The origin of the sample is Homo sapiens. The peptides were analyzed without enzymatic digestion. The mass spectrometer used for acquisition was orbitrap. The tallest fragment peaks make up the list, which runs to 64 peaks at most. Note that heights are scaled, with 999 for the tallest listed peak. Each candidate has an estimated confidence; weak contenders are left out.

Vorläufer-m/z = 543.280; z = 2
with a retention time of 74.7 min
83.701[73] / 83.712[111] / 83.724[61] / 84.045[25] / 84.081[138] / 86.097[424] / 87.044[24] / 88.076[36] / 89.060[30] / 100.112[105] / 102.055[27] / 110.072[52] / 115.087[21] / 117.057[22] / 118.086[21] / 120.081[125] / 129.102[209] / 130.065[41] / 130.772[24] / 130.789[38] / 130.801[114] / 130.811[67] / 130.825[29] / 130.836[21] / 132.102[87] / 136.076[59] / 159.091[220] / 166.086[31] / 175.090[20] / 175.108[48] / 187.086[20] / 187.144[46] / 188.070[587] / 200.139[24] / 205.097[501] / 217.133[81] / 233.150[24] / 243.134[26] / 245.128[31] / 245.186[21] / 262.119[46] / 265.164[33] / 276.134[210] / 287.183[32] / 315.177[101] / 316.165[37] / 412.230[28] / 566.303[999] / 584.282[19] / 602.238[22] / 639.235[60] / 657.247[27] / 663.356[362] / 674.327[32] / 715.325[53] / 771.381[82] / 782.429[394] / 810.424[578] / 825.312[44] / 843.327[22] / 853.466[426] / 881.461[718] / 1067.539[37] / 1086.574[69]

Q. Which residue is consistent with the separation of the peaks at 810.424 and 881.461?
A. Here the gap is 71.037, a match for alanine (A) with its residue mass of 71.037.

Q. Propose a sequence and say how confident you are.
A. {"RSAPPGPFAW": "99%"}

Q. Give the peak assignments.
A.
imm(F)	120.081
imm(W)	159.091
y1-H2O	187.086
y1	205.097
int. PF-CO	217.133
int. PF	245.128
y2	276.134
a3	287.183
b3	315.177
int. PFA	316.165
b4	412.230
b6	566.303
b7	663.356
y6	674.327
y7	771.381
a8	782.429
b8	810.424
a9	853.466
b9	881.461

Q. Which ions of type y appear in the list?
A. y1, y2, y6 and y7.